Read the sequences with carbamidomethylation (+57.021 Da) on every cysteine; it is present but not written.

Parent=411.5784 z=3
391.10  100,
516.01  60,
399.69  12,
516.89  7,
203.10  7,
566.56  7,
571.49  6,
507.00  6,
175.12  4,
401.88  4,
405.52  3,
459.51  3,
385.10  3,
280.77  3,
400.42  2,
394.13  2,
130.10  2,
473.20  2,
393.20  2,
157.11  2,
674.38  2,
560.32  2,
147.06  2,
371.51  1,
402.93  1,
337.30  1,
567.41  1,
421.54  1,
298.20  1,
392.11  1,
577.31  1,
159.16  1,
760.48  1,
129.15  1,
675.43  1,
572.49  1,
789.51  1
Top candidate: TTIKTGASVLNK (secure)
Mods: none; Mass error: -0.2 ppm; Matched intensity: 34%; Protein's organism: Homo sapiens; Order taken from the database: K4-A7, V9-K12
Peaks accounted for:
391.10  100 = none,
516.01  60 = y_10^2+,
399.69  12 = none,
516.89  7 = none,
203.10  7 = b_2,
566.56  7 = y_11^2+,
571.49  6 = none,
507.00  6 = none,
175.12  4 = a_2,
401.88  4 = none,
405.52  3 = none,
459.51  3 = y_9^2+,
385.10  3 = none,
280.77  3 = y_5^2+,
400.42  2 = none,
394.13  2 = none,
130.10  2 = y_1-NH3,
473.20  2 = y_4,
393.20  2 = none,
157.11  2 = none,
674.38  2 = none,
560.32  2 = none,
147.06  2 = none,
371.51  1 = none,
402.93  1 = none,
337.30  1 = none,
567.41  1 = none,
421.54  1 = none,
298.20  1 = none,
392.11  1 = none,
577.31  1 = none,
159.16  1 = none,
760.48  1 = none,
129.15  1 = none,
675.43  1 = none,
572.49  1 = none,
789.51  1 = none

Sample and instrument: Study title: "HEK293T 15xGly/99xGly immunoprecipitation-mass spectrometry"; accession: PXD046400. Sample species: Homo sapiens. The sample: strain: HEK293T; material: cells; extract: anti-HA immunoprecipitate. The proteins were cleaved with trypsin. Run on LTQ Orbitrap Elite, fragmented with CID. The fragment scans are low resolution (about ±0.5 m/z).